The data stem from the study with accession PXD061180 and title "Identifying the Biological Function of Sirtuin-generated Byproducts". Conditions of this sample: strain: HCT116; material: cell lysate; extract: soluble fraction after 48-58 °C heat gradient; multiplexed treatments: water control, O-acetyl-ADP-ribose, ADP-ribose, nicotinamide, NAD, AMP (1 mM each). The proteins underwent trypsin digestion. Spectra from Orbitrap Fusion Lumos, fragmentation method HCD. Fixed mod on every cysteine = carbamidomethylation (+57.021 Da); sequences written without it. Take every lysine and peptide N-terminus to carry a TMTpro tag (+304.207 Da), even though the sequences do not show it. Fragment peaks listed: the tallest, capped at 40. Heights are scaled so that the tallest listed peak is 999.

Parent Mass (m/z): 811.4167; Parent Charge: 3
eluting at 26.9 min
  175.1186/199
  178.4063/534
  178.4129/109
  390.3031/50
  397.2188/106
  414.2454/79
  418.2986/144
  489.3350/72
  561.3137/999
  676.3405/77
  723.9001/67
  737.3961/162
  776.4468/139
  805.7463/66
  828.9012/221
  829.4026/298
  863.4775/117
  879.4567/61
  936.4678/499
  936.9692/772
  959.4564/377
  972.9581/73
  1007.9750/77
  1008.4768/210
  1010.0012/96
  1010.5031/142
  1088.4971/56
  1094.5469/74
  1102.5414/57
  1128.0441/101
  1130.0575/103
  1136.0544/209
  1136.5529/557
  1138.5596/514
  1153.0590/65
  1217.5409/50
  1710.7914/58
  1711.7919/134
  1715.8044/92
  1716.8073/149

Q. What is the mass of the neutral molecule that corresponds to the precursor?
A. Evaluating 3 × (m/z − 1.00728) gives 2431.228 Da.

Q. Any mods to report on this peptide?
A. None to report.

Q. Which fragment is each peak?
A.
175.1186	y1
390.3031	a1
397.2188	y4-17
414.2454	y4
418.2986	b1
489.3350	b2
561.3137	y5
676.3405	y6
737.3961	b11^2
776.4468	b5
805.7463	prec-17^3
828.9012	y15^2
829.4026	y15^2 13C
863.4775	b6
936.4678	b15^2
936.9692	b15^2 13C
959.4564	y9
1007.9750	y19^2
1010.0012	b16^2
1010.5031	b16^2 13C
1088.4971	y10
1217.5409	y11

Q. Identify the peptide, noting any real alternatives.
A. LAGTESPVREEPGEDFPAAR
Estimated probability: 99%

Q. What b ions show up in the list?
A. b1, b2, b5, b6, b11, b15 and b16.

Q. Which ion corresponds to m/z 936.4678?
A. Ion: b15^2. m/z: 936.4678. Corresponds to the first 15 residues (LAGTESPVREEPGED), charge 2+.

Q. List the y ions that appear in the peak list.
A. y1, y4, y5, y6, y9, y10, y11, y15 and y19.